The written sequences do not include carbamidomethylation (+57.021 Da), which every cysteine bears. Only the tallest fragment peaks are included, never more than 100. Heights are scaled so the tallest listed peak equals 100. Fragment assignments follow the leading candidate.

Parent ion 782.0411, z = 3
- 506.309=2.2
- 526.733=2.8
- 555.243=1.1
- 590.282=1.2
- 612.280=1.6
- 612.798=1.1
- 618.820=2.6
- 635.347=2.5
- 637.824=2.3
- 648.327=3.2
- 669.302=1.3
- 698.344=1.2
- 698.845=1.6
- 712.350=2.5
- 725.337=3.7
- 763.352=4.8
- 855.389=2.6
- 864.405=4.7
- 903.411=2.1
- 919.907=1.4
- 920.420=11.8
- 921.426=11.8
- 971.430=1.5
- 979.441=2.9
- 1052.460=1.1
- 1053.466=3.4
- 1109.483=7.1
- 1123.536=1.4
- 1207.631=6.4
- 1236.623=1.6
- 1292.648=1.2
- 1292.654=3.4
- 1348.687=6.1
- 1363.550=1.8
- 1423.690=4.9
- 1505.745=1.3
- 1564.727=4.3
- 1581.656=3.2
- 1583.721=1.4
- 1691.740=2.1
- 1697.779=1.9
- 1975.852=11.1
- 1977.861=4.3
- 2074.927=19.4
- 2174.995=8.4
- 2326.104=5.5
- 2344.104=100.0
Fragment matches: {"b5": 506.31, "y9 2+": 526.73, "y10 2+": 555.24, "b6": 635.35, "b12-H2O 2+": 637.82, "y5": 648.33, "y12 2+": 669.30, "b13 2+": 712.35, "y19 3+": 725.34, "y6": 763.35, "y15 2+": 855.39, "y7": 864.41, "y8-H2O": 903.41, "y16 2+": 919.91, "y8": 921.43, "y17-H2O 2+": 979.44, "y9": 1052.46, "y10": 1109.48, "b12": 1292.65, "b13": 1423.69, "b15-NH3": 1564.73, "y14": 1581.66, "y15-H2O": 1691.74, "y17": 1975.85, "y18": 2074.93, "precursor": 2344.10}
Candidate sequences:
1. AVVVHEKEDDLGMGTDEESKR (99%)
Calculated monoisotopic mass: 2343.1013 Da; Precursor mass error: +0.1 ppm; Matched intensity: 75%; Cleavages seen: 13 of 20; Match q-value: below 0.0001; Observed mass: 2343.101 Da; Order not shown by the fragments: A1-V2, E8-D9, D10-L11, E17-R21

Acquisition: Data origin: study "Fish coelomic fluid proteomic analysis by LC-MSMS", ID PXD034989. Protease: trypsin. Acquired on timsTOF Pro.